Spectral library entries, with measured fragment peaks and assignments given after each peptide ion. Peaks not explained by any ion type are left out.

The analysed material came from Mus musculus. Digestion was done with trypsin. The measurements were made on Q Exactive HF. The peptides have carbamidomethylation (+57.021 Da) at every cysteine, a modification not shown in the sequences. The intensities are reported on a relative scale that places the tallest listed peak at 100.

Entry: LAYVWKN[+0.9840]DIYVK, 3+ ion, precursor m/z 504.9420
129.103 47 y1-H2O
130.087 18 y1-NH3
136.076 100 Y immonium
147.114 32 y1
157.134 53 a2
159.092 33 W immonium
185.129 17 b2
207.113 10 int AY-CO
235.109 15 int AY
246.182 10 y2
637.355 8 y5
752.379 26 y6
880.477 18 y7
1066.560 12 y8
Posterior probability: 99%